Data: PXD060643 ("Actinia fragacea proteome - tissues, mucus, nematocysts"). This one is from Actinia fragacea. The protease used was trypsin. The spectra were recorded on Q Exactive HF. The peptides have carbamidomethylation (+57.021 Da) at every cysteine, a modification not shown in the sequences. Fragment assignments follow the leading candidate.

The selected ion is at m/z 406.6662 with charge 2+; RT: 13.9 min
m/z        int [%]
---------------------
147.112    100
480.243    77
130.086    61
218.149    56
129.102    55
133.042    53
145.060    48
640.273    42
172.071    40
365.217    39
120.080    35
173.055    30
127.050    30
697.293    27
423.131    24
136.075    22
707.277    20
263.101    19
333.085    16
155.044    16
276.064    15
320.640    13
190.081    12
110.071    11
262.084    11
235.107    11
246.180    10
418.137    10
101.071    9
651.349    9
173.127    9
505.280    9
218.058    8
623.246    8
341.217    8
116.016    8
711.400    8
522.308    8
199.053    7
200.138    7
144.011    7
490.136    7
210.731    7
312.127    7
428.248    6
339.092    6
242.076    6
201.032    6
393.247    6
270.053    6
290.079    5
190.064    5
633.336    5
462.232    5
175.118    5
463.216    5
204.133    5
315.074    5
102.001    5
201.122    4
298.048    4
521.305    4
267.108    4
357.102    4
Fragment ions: y1 +K = 147.11 | y2 +A = 218.15 | y3 +F = 365.22 | y4 +D = 480.24 | y5 +C = 640.27 | y5^2+ = 320.64 | y6 +G = 697.29 | b2 +DG = 173.06 | b3 +C = 333.09 | y1-H2O = 129.10 | y1-NH3 = 130.09 | y2-H2O = 200.14 | y2-NH3 = 201.12 | y4-H2O = 462.23 | y4-NH3 = 463.22 | y5-NH3 = 623.25 | y5-NH3^2+ = 312.13 | b2-H2O = 155.04 | b3-H2O = 315.07 | a2 = 145.06 | int GC-CO = 190.06 | int GC = 218.06 | int DF-CO = 235.11 | int DF = 263.10 | int CD = 276.06 | int CDF = 423.13 | imm F = 120.08 | imm C(cam) = 133.04
ID: DGCDFAK (near certain, 99%)
Monoisotopic mass: 811.3171 Da
Precursor error: +1.0 ppm
Matched intensity: 70%
Bond coverage: 6 of 6
Protein: Fructose-bisphosphate aldolase (LOC116288771, A0A6P8H7K2)
Measured neutral mass: 811.318 Da